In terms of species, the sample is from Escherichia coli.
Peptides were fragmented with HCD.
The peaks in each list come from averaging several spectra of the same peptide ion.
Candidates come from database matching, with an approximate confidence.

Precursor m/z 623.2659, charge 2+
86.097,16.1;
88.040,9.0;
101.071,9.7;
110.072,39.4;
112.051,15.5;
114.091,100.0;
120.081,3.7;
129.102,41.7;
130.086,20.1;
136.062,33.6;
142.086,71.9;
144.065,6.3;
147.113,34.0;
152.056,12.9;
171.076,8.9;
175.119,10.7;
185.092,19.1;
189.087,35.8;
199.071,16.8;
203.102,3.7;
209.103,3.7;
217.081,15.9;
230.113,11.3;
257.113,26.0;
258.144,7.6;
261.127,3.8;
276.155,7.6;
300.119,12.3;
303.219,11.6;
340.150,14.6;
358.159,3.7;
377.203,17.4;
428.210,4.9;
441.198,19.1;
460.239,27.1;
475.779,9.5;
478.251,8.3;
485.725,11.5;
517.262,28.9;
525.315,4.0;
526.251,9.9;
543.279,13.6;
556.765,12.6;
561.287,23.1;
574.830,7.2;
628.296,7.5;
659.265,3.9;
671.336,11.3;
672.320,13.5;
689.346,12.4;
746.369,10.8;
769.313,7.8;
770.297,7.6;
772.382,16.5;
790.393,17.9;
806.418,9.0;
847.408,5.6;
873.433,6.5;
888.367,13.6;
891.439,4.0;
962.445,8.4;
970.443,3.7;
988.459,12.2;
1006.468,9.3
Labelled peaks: 88.04: D immonium | 101.07: Q immonium | 114.09: a1 | 129.10: y1-H2O | 130.09: y1-NH3 | 142.09: b1 | 147.11: y1 | 185.09: int. TT-H2O | 189.09: int. DT-CO | 199.07: int. DT-H2O | 203.10: int. TT | 217.08: int. DT | 230.11: int. TQ | 257.11: b2 | 258.14: y2-H2O | 276.16: y2 | 340.15: b3-H2O | 358.16: b3 | 377.20: y3 | 441.20: b4-H2O | 460.24: y4-H2O | 478.25: y4 | 561.29: y5-H3PO4 | 659.27: y5 | 689.35: y6-H3PO4 | 769.31: y6-H2O | 770.30: y6-NH3 | 790.39: y7-H3PO4 | 888.37: y7 | 891.44: y8-H3PO4 | 1006.47: y9-H3PO4
Putative peptide: [+42.0106]-VDTTQT[+79.9663]TTEK (toss-up); else [+42.0106]-VDTTQTT[+79.9663]TEK (toss-up)
The site of the modification is ambiguous.
Protein: PTS system mannose-specific EIID component (manZ, P69805)
Position in protein: 2-11